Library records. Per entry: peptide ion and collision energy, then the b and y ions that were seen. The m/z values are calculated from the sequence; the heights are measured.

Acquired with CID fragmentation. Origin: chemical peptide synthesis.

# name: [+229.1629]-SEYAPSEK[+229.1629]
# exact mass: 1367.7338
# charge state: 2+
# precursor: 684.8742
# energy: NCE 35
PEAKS
609.308(100.0%) [b3]
446.245(59.0%) [b2]
376.276(43.0%) [y1]
923.504(42.0%) [y6]
760.440(40.0%) [y5]
689.403(37.0%) [y4]
993.473(26.0%) [b7]
1052.546(15.0%) [y7]
317.202(14.0%) [b1]
505.318(14.0%) [y2]
592.350(10.0%) [y3]
680.345(10.0%) [b4]
864.430(5.0%) [b6]
345.205(3.0%) [y4 2+]
777.398(3.0%) [b5]

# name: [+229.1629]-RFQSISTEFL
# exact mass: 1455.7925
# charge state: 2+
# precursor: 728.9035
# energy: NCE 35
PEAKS
589.822(100.0%) [b8 2+]
663.356(58.0%) [b9 2+]
1178.637(13.0%) [b8]
525.301(9.0%) [b7 2+]
861.514(7.0%) [b5]
279.170(4.0%) [y2]
474.777(4.0%) [b6 2+]
661.398(4.0%) [b3]
431.261(3.0%) [b5 2+]
948.546(3.0%) [b6]
1049.594(3.0%) [b7]
386.271(2.0%) [b1]
748.430(2.0%) [b4]
533.340(1.0%) [b2]
596.293(1.0%) [y5]
709.377(1.0%) [y6]
1325.705(1.0%) [b9]

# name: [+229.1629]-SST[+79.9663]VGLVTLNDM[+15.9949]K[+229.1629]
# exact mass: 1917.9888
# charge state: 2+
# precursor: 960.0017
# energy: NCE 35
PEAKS
865.465(100.0%) [y5]
1235.687(30.0%) [y9]
1334.755(28.0%) [y10]
523.311(21.0%) [y2]
854.422(18.0%) [b6]
1396.692(17.0%) [b11]
376.276(16.0%) [y1]
1065.581(16.0%) [y7]
966.513(11.0%) [y6]
752.381(9.0%) [y4]
741.338(7.0%) [b5]
585.248(6.0%) [b3]
638.338(5.0%) [y3]
801.904(5.0%) [y12 2+]
1178.665(5.0%) [y8]
684.317(4.0%) [b4]
1281.665(4.0%) [b10]
317.202(3.0%) [b1]
758.388(3.0%) [y11 2+]
1167.622(3.0%) [b9]
1543.728(3.0%) [b12]
404.234(2.0%) [b2]
618.347(2.0%) [y9 2+]
667.881(2.0%) [y10 2+]
483.760(1.0%) [y6 2+]
589.836(1.0%) [y8 2+]
1602.801(1.0%) [y12]

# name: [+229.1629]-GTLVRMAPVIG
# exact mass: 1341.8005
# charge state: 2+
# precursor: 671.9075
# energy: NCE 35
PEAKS
634.392(100.0%) [b10 2+]
577.849(98.0%) [b9 2+]
528.315(29.0%) [b8 2+]
479.789(18.0%) [b7 2+]
1154.692(17.0%) [b9]
600.392(16.0%) [b4]
378.750(14.0%) [b5 2+]
587.322(14.0%) [y6]
421.749(13.0%) [y8 2+]
958.571(13.0%) [b7]
444.270(10.0%) [b6 2+]
501.323(9.0%) [b3]
456.282(8.0%) [y5]
385.245(7.0%) [y4]
842.492(6.0%) [y8]
1056.623(6.0%) [y10]
388.239(5.0%) [b2]
955.576(5.0%) [y9]
743.423(4.0%) [y7]
887.533(4.0%) [b6]
287.192(3.0%) [b1]
478.292(3.0%) [y9 2+]
756.493(3.0%) [b5]
288.192(2.0%) [y3]
372.215(2.0%) [y7 2+]
1055.623(1.0%) [b8]

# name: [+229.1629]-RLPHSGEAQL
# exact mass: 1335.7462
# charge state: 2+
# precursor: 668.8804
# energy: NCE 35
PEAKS
603.333(100.0%) [b9 2+]
604.294(43.0%) [y6]
503.785(41.0%) [b7 2+]
539.304(26.0%) [b8 2+]
386.271(11.0%) [b1]
838.405(11.0%) [y8]
733.467(10.0%) [b4]
499.355(9.0%) [b2]
439.264(6.0%) [b6 2+]
596.408(4.0%) [b3]
741.353(4.0%) [y7]
1077.600(4.0%) [b8]
820.499(3.0%) [b5]
951.489(3.0%) [y9]
1006.563(3.0%) [b7]
410.753(2.0%) [b5 2+]
517.262(2.0%) [y5]
460.240(1.0%) [y4]
877.521(1.0%) [b6]

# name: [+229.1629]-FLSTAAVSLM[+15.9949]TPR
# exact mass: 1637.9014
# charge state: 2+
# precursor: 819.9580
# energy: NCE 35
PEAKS
377.239(100.0%) [b1]
490.323(100.0%) [b2]
749.440(100.0%) [b5]
919.545(100.0%) [b7]
1149.593(100.0%) [y11]
577.355(50.0%) [b3]
678.402(50.0%) [b4]
720.371(50.0%) [y6]
1262.677(50.0%) [y12]